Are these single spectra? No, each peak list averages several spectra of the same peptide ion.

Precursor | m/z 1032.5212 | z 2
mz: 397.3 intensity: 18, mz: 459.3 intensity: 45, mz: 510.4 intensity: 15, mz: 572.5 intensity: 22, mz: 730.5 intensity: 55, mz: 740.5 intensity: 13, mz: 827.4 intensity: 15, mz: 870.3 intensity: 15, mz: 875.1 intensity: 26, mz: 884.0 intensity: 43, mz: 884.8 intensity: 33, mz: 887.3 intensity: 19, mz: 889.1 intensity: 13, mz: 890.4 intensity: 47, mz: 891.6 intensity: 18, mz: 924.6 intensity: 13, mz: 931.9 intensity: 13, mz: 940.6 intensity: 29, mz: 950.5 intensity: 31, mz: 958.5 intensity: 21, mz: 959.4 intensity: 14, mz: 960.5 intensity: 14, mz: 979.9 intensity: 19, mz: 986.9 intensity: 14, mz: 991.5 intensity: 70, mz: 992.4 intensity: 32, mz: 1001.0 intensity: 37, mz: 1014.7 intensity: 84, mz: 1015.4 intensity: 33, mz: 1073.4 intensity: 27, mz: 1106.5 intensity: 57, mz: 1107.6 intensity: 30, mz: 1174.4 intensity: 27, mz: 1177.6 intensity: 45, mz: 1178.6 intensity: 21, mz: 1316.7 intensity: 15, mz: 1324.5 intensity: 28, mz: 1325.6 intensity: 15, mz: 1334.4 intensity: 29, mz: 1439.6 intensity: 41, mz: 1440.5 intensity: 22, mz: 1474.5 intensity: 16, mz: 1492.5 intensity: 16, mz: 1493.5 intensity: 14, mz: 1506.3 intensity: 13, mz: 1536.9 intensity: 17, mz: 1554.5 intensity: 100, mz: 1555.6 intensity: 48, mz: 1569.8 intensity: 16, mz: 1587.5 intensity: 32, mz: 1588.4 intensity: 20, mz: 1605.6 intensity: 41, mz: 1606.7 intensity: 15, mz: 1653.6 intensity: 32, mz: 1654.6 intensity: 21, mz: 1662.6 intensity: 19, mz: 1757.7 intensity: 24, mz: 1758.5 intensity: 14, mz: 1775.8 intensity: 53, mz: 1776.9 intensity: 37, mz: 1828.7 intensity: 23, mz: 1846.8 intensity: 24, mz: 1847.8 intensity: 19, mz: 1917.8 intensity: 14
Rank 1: LAILVDDM[Oxidation]ADTC[Carbamidomethyl]GTLGLAAK (confidence 0.99)
Modified residues: oxidation on M8 and carbamidomethylation on C12 | Formula: C87H150N22O31S2 | Calculated monoisotopic mass: 2063.0279 Da | Matched intensity: 75% | Backbone bonds with an ion: 16 of 19 | From protein: Ribose-phosphate pyrophosphokinase 2 (SPCC1620.06c, O94413) | Protein positions: 218-237 | Residues the ladder does not order: L1-I3, G13-T14
Fragment matches: 459.3 is y5, 510.4 is b5, 572.5 is y6, 730.5 is y8, 740.5 is b7, 827.4 is y16++, 875.1 is y17-H2O++, 884.0 is y17++, 887.3 is b8, 890.4 is y9, 891.6 is y9 13C, 940.6 is y18++ or b9-H2O, 958.5 is b9, 959.4 is b9 13C, 991.5 is y10, 992.4 is y10 13C, 1073.4 is b10, 1106.5 is y11, 1107.6 is y11 13C, 1174.4 is b11, 1177.6 is y12, 1178.6 is y12 13C, 1324.5 is y13, 1325.6 is y13 13C, 1334.4 is b12, 1439.6 is y14, 1440.5 is y14 13C, 1474.5 is b14-H2O, 1492.5 is b14, 1493.5 is b14 13C, 1554.5 is y15, 1555.6 is y15 13C, 1605.6 is b15, 1606.7 is b15 13C, 1653.6 is y16, 1654.6 is y16 13C, 1662.6 is b16, 1757.7 is b17-H2O, 1758.5 is b17-H2O 13C, 1775.8 is b17, 1776.9 is b17 13C, 1828.7 is b18-H2O, 1846.8 is b18, 1847.8 is b18 13C, 1917.8 is b19

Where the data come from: The specimen is from Schizosaccharomyces pombe. These are CID spectra. The fragment scans are low resolution (about ±0.5 m/z).